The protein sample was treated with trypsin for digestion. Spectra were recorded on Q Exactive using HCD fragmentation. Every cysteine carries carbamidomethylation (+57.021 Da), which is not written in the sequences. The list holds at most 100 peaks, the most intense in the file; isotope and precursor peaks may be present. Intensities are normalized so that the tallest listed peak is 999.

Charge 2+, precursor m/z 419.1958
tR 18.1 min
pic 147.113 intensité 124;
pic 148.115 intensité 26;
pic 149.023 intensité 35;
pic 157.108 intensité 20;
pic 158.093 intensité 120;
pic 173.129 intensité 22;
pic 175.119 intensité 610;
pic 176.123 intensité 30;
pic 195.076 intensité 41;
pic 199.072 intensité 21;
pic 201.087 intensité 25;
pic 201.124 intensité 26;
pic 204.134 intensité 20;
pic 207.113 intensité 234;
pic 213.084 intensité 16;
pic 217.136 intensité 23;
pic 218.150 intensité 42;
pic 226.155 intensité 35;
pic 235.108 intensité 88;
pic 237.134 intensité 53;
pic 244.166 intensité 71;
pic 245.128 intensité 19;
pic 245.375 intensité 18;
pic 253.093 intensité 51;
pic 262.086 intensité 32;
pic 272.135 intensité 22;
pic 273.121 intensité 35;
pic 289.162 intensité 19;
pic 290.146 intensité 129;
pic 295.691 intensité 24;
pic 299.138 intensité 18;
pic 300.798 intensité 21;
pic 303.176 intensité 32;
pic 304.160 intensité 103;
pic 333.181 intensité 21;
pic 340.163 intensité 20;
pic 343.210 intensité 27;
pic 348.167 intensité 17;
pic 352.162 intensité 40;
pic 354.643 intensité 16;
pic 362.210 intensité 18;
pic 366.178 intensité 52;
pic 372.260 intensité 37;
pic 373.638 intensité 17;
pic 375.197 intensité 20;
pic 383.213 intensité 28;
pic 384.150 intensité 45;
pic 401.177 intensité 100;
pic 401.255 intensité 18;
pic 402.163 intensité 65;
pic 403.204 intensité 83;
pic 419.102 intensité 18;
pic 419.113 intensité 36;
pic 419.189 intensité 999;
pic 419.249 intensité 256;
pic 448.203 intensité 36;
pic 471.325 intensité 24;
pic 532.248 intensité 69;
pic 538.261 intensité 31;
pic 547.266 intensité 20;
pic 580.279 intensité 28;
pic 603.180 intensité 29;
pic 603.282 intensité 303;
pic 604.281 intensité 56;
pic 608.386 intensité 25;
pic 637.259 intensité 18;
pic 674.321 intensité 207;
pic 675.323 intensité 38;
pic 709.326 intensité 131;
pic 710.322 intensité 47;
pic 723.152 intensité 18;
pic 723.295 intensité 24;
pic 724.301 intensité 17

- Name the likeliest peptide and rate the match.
  YAAENNR (confident, 99%)

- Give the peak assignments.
  - 175.119: y1
- 603.282: y5
- 207.113: a2
- 674.321: y6
- 158.093: y1-17
- 235.108: b2
- 403.204: y3
- 532.248: y4
- 604.281: y5+i
- 675.323: y6+i
- 176.123: y1+i
- 201.087: internal AE
- 272.135: y2-17
- 157.108: y1-18
- 289.162: y2

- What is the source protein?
  Adenosine kinase (Adk, Q64640), residues 201 to 207.

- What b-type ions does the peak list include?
  b2.

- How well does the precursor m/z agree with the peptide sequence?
  We calculate m/z 419.1961, so the error is -0.8 ppm.